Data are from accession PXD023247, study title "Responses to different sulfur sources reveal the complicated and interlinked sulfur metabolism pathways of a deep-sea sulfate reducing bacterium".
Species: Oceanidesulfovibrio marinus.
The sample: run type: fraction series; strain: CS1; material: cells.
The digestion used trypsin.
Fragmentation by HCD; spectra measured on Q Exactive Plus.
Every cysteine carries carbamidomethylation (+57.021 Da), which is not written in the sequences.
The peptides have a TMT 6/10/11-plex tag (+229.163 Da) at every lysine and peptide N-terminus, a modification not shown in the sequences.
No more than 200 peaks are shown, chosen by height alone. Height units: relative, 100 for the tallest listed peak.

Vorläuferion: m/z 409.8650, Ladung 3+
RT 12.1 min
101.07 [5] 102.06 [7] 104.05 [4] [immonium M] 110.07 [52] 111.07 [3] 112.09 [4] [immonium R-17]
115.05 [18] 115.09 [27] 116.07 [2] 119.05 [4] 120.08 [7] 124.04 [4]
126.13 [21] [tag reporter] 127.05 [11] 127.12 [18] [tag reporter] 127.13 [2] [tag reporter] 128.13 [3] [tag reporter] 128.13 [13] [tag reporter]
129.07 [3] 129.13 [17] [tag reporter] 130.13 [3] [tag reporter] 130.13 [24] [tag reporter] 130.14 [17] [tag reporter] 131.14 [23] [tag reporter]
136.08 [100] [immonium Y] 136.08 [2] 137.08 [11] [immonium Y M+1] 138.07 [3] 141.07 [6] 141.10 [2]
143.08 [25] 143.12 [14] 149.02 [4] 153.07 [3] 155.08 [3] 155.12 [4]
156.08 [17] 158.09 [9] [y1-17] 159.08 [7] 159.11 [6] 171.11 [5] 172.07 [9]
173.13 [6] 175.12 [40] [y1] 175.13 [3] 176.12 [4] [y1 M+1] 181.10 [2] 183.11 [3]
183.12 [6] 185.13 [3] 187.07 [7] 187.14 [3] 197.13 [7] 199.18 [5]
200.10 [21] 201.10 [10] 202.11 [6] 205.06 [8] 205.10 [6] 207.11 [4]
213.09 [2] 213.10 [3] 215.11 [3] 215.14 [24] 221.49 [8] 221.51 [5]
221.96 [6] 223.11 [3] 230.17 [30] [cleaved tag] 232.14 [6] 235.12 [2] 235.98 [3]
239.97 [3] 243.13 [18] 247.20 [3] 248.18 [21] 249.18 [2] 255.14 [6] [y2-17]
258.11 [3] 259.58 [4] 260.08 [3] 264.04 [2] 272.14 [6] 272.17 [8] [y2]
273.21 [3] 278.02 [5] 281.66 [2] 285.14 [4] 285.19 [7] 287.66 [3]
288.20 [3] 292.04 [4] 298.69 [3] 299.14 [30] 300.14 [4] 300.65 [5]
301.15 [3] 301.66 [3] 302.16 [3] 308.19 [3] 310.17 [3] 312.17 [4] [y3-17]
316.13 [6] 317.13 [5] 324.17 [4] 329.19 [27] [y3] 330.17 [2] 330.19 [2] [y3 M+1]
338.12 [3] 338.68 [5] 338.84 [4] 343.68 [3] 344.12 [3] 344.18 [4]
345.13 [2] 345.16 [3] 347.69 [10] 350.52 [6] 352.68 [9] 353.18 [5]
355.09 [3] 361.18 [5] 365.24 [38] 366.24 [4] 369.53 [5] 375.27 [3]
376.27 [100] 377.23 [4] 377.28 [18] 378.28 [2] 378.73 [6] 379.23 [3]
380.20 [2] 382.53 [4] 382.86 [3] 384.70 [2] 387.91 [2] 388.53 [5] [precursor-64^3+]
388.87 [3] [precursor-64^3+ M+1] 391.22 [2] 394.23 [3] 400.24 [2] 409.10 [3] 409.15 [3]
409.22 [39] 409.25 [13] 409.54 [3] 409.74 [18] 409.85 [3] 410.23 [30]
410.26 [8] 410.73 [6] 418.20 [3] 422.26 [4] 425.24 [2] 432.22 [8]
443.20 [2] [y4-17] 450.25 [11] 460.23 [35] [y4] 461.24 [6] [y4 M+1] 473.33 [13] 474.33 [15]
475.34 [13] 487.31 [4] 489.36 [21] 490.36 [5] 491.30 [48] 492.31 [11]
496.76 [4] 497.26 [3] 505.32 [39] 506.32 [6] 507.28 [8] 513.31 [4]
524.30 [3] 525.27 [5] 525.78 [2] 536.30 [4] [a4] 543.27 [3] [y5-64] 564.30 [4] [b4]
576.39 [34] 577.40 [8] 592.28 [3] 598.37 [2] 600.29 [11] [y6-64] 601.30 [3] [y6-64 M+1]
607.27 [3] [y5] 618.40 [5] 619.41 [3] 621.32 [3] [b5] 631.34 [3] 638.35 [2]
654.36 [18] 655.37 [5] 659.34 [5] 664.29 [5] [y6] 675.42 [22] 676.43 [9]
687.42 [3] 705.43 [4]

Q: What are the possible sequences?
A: GGGYGM[Oxidation]MGPR
Probability correct: 95%

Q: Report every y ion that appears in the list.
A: y1, y2, y3, y4, y5 and y6.

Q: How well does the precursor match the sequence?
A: With a calculated m/z of 409.8652, the error comes to -0.6 ppm.

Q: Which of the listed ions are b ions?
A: b4 and b5.